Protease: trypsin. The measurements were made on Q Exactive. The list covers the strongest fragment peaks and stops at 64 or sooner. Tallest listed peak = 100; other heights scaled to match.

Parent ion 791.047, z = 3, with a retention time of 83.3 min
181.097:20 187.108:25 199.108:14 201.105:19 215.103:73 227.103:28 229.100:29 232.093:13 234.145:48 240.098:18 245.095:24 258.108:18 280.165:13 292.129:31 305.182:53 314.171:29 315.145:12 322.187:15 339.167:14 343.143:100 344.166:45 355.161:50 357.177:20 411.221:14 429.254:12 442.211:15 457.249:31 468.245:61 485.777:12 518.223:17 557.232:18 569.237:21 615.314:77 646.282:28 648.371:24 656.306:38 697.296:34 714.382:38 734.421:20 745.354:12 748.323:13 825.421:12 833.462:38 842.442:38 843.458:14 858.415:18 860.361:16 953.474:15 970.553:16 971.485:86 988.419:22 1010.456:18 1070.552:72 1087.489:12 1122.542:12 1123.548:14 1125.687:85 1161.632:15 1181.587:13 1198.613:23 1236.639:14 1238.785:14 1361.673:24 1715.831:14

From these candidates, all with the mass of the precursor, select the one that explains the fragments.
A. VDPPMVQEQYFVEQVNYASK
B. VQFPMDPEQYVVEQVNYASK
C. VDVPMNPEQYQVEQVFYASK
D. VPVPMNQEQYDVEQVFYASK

VDVPMNPEQYQVEQVFYASK (C). A count of matched b and y ions gives 4 for A, 3 for B, 17 for C and 8 for D.

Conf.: confident, 99%
Annotated peaks: a2 at 187.108, int PE-CO at 199.108, int PM-CO at 201.105, b2 at 215.103, int PE at 227.103, int PM at 229.100, y2 at 234.145, int EQ-H2O at 240.098, int EQ at 258.108, int QY at 292.129, y3 at 305.182, b3 at 314.171, int QVE-H2O at 339.167, int PMN at 343.143, int PEQ at 355.161, int QVE at 357.177, b4 at 411.221, int VPMN at 442.211, y4 at 468.245, int PEQY at 518.223, int PMNPE at 569.237, y5 at 615.314, int PEQYQ at 646.282, b6 at 656.306, int PMNPEQ at 697.296, y6 at 714.382, int PEQYQV at 745.354, y7-NH3 at 825.421, y7 at 842.442, y14++ at 858.415, y8-H2O at 953.474, y8 at 971.485, b9 at 1010.456, y9 at 1070.552, y10-NH3 at 1181.587, y10 at 1198.613, y11 at 1361.673, y14 at 1715.831